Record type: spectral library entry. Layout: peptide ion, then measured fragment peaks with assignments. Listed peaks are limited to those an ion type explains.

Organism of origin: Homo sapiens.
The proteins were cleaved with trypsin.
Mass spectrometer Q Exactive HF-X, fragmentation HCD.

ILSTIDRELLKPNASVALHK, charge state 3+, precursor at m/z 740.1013
199.180 692 a2
201.123 96 int LS
212.103 133 int PN
227.175 368 b2
266.161 193 y2-H2O
283.140 99 int PNA
284.170 339 y2
397.250 118 y3
468.766 637 y9(2+)
532.814 160 y10(2+)
690.411 113 b12(2+)
725.423 159 y7
734.099 233 parent-H2O(3+)
788.464 115 y14(2+)
839.464 195 y8
911.512 159 b17(2+)
918.503 172 y9-H2O
919.488 139 y9-NH3
928.510 269 b8
936.524 1000 y9
968.056 181 b18(2+)
988.043 101 y18-NH3(2+)
996.565 544 y18(2+)
1036.578 191 b19(2+)
1041.583 250 b9
1053.100 148 y19(2+)
1154.686 574 b10
1282.771 572 b11
Match confidence: 0.99

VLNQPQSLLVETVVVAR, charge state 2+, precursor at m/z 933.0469
175.119 246 y1
185.165 229 a2
213.159 277 b2
246.155 92 y2
295.139 90 int PQS-H2O
313.148 129 int PQS
327.204 207 b3
345.227 110 y3
356.194 99 int LNQ
444.295 94 y4
455.263 207 b4
644.407 82 y6
705.920 190 y13(2+)
760.944 97 y14-H2O(2+)
773.445 150 y7
872.513 255 y8
985.601 290 y9
1098.680 108 y10
1185.728 206 y11
1410.822 1000 y13
Match confidence: 0.99

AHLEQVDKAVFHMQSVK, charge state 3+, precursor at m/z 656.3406
147.112 406 y1
181.108 172 a2
209.103 1000 b2
226.117 89 b4(2+)
246.180 102 y2
322.187 272 b3
579.285 105 b5
632.661 138 y16(3+)
729.373 158 y6
793.377 102 b7
814.405 83 y14-H2O(2+)
823.412 115 y14(2+)
876.439 232 y7
879.962 276 y15(2+)
975.496 99 y8
1046.527 104 y9
Match confidence: 0.99

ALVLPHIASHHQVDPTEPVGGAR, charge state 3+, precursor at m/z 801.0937
175.118 76 y1
185.128 691 b2
185.164 45 int LV-CO
213.159 45 int LV
235.118 183 int PH
266.123 40 int HQ
284.196 1000 b3
348.200 53 int LPH
369.284 52 a4
397.278 65 b4
442.230 53 y9(2+)
556.321 228 y6
643.330 76 int PHIASH
652.865 124 b12(2+)
681.839 110 y13(2+)
702.395 45 b13(2+)
739.718 54 y21(3+)
759.911 123 b14(2+)
793.876 39 y15(2+)
794.370 46 y15(2+) iso1
795.409 60 parent-NH3(3+)
829.405 133 y16(2+)
883.460 821 y9
885.943 140 y17(2+)
914.471 63 b17-H2O(2+)
954.476 103 y18(2+)
994.475 66 y19-NH3(2+)
998.495 192 y10
1003.003 825 y19(2+)
1059.542 110 y20(2+)
1097.557 137 y11
1109.067 54 y21(2+)
1225.609 108 y12
1362.664 56 y13
Match confidence: 0.99

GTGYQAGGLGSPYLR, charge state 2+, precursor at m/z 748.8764
131.081 79 a2
136.075 784 Y immonium
159.076 114 b2
175.118 376 y1
193.097 313 int GY-CO
198.086 219 b3-H2O
200.101 63 int QA
216.097 51 b3
221.091 156 int GY
271.175 57 y2-NH3
292.128 91 int YQ
349.147 94 int GYQ
351.165 306 a4
379.159 103 b4
479.223 51 a5
489.204 74 b5-H2O
507.224 48 b5
548.318 210 y4
550.788 137 y11-H2O(2+)
560.240 69 b6-H2O
578.251 57 b6
635.343 127 y5
692.371 518 y6
805.445 103 y7
862.474 253 y8
919.497 1000 y9
990.533 796 y10
1101.556 102 y11-NH3
1118.595 305 y11
Match confidence: 0.99